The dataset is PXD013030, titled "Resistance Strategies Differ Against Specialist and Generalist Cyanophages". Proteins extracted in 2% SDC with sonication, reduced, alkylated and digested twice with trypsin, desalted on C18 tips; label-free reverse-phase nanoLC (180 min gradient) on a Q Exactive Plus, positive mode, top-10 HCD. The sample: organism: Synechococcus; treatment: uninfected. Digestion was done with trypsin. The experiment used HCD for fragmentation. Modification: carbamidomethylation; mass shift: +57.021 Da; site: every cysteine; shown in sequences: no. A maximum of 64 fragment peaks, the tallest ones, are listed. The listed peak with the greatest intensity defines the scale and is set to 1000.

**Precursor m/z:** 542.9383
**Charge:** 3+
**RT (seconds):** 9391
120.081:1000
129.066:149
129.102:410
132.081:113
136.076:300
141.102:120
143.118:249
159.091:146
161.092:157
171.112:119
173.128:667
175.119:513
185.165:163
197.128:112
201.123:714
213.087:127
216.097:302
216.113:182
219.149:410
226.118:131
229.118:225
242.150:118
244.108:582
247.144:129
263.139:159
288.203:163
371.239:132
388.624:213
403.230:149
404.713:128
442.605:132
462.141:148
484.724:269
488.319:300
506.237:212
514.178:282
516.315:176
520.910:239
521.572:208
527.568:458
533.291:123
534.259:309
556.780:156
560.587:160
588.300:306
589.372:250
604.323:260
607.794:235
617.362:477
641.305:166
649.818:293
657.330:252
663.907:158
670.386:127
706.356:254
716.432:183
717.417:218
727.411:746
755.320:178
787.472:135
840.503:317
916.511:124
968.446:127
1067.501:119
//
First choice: TNLWEEHLAVCVR
Posterior probability: 99%
Modifications: only the fixed ones
Calculated monoisotopic mass: 1625.7984 Da
Error: -3.3 ppm
Explained intensity: 17%
Bonds covered: 7 of 12
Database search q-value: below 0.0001
Explained peaks: 175.119 y1; 588.300 b10-H2O++; 216.097 b2; 649.818 y10++; 604.323 y5; 706.356 y11++; 717.417 y6; 641.305 y10-NH3++; 556.780 y9++; 159.091 immonium W; 533.291 y4